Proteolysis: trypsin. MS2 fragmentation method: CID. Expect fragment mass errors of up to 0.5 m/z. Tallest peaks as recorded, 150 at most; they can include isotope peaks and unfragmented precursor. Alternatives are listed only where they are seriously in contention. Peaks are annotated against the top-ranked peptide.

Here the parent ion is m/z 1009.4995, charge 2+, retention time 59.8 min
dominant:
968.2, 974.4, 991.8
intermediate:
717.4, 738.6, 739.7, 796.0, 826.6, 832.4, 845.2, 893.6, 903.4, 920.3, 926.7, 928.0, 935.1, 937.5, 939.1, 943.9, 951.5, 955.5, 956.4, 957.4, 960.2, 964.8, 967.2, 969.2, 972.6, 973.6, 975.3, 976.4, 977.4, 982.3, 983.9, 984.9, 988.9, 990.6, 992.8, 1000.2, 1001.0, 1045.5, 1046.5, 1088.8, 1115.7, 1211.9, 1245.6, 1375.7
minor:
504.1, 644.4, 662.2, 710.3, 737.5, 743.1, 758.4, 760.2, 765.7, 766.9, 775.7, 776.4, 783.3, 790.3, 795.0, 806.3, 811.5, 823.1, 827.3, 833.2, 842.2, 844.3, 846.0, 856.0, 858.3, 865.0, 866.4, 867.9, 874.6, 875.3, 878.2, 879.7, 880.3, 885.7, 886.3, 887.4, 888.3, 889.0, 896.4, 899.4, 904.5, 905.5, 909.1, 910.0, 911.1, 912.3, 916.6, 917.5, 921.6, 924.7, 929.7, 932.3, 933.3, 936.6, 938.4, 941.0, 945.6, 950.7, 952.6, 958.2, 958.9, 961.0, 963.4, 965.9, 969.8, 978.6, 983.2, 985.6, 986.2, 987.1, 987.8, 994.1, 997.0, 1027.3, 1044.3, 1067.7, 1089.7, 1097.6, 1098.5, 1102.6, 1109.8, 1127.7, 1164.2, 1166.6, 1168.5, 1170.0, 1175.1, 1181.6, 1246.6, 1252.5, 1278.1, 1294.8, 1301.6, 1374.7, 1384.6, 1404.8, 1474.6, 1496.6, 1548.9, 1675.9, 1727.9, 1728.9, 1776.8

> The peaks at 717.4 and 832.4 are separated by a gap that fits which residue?
Spacing 115.0 -> aspartate (D), residue mass 115.0.

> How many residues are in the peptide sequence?
19 amino acid residues.

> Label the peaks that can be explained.
m/z 504.1: y_4
m/z 717.4: y_6
m/z 832.4: y_7
m/z 903.4: y_8
m/z 974.4: y_9
m/z 1045.5: y_10
m/z 1245.6: y_12
m/z 1374.7: y_13
m/z 1675.9: y_16
m/z 1776.8: y_17
m/z 644.4: b_6
m/z 973.6: b_9
m/z 1301.6: b_13
m/z 955.5: b_9-18
m/z 956.4: b_9-17
m/z 1097.6: b_11-18
m/z 1168.5: b_12-18
m/z 1496.6: b_15-18
m/z 943.9: b_18^2 or y_18-18^2
m/z 1000.2: precursor-18^2
m/z 833.2: y_7 iso1
m/z 904.5: y_8 iso1
m/z 975.3: y_9 iso1
m/z 1046.5: y_10 iso1
m/z 1246.6: y_12 iso1

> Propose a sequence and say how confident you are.
1. LQTSDVETVAAADNVKDEL (prob. 99%)